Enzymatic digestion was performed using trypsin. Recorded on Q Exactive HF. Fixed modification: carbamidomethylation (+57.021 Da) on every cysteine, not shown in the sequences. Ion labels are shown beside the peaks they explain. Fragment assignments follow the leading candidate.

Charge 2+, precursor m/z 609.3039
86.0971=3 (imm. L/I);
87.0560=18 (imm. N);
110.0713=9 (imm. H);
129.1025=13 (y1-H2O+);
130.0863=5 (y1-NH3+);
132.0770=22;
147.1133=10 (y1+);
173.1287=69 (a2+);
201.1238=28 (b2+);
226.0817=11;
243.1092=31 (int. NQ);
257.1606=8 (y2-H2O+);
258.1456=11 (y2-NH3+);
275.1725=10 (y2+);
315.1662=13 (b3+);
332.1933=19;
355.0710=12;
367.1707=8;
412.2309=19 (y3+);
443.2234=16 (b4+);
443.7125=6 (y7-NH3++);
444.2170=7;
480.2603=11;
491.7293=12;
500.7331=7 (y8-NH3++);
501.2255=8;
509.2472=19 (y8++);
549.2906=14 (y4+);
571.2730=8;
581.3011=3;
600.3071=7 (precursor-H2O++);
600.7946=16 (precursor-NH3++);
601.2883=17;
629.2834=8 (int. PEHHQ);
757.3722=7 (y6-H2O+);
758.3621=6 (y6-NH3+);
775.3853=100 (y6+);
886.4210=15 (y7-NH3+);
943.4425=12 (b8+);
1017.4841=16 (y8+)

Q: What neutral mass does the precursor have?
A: By the relation M = (m/z − 1.00728) × 2, M is 1216.593 Da.

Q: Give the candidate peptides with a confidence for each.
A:
1. SLNQPEHHQK [0.99]

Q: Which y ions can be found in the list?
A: y1, y2, y3, y4, y6 and y8.

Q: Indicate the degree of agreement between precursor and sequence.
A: Theoretical m/z 609.3047; mass error -1.3 ppm.